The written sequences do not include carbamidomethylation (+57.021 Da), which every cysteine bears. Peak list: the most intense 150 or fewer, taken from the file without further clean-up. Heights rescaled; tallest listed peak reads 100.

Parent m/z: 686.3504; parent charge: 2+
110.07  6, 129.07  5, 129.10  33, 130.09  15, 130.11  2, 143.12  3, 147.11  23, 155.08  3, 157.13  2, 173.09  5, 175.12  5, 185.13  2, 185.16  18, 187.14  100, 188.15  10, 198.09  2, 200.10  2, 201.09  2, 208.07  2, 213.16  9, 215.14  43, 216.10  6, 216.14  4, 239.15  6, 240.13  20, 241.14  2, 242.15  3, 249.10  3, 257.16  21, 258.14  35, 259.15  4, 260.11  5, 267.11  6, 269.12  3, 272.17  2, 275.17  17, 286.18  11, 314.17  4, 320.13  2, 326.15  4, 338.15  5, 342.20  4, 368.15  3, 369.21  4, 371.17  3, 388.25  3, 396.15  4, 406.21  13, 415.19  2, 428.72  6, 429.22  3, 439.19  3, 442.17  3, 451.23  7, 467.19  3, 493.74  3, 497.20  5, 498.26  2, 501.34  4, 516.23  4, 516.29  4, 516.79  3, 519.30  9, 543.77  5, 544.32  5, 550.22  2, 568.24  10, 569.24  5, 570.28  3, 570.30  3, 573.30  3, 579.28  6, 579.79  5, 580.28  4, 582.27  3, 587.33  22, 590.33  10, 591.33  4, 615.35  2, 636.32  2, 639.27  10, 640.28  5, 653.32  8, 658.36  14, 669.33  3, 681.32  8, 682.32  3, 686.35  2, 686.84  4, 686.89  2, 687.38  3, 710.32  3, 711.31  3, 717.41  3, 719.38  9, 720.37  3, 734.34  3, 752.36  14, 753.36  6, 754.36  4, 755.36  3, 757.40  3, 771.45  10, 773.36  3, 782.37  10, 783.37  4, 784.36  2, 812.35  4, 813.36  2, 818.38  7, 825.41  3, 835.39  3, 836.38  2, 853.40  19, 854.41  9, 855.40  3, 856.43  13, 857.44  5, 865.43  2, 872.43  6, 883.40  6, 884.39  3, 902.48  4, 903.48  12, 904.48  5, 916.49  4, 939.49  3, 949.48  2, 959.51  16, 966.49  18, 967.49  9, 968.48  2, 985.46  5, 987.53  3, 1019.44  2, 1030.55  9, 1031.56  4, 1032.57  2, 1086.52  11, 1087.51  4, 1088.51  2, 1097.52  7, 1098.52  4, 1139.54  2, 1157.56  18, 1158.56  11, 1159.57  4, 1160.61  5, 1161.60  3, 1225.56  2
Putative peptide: TLATEHEALMQK
Estimated probability: 0.99
Formula: C58H98N16O20S
Calculated mass: 1370.6864 Da
Intensity explained: 60%
Species: Homo sapiens
Observed mass: 1370.686 Da
Order taken from the database: T1-L2, T4-E5
What each peak is: 110.07 -> Imm-H, 129.10 -> y_1-H2O, 130.09 -> y_1-NH3, 130.11 -> y_1-H2O 13C, 147.11 -> y_1, 155.08 -> int(AT-H2O), 157.13 -> int(LA-CO), 173.09 -> int(AT), 185.13 -> int(LA), 187.14 -> a_2, 188.15 -> a_2 13C, 201.09 -> int(EA), 215.14 -> b_2, 216.14 -> b_2 13C, 249.10 -> int(EH-H2O), 257.16 -> y_2-H2O, 258.14 -> y_2-NH3, 259.15 -> y_2-NH3 13C, 260.11 -> int(MQ), 267.11 -> int(EH), 275.17 -> y_2, 286.18 -> b_3, 314.17 -> int(EAL), 320.13 -> int(HEA-H2O), 338.15 -> int(HEA), 368.15 -> int(TEH), 369.21 -> b_4-H2O, 396.15 -> int(EHE), 406.21 -> y_3, 428.72 -> y_7++, 429.22 -> y_7++ 13C, 439.19 -> int(ATEH), 451.23 -> int(HEAL), 467.19 -> int(EHEA), 497.20 -> int(TEHE), 498.26 -> b_5-H2O, 519.30 -> y_4, 543.77 -> y_9++, 570.28 -> y_10-H2O++, 573.30 -> y_5-NH3, 579.28 -> y_10++, 579.79 -> y_10++ 13C, 590.33 -> y_5, 591.33 -> y_5 13C, 653.32 -> b_6, 686.35 -> precursor++, 719.38 -> y_6, 720.37 -> y_6 13C, 782.37 -> b_7, 783.37 -> b_7 13C, 784.36 -> b_7 13C2, 825.41 -> a_8, 835.39 -> b_8-H2O, 836.38 -> b_8-H2O 13C, 853.40 -> b_8, 854.41 -> b_8 13C, 856.43 -> y_7, 857.44 -> y_7 13C, 966.49 -> b_9, 967.49 -> b_9 13C, 1086.52 -> y_9, 1097.52 -> b_10, 1098.52 -> b_10 13C, 1157.56 -> y_10, 1158.56 -> y_10 13C, 1159.57 -> y_10 13C2

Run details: The sample comes from Homo sapiens. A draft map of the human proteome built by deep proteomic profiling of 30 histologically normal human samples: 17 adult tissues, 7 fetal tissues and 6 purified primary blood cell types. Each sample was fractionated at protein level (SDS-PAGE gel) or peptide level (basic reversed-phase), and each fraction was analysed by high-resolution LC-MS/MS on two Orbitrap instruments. Sample details: clinical group: histologically normal; time: adult; material: retina; extract: basic reversed-phase peptide fractionation; method: basic reversed-phase fractionation, LTQ Orbitrap Elite; fraction: 24. The digestion used trypsin. The method of fragmentation was HCD.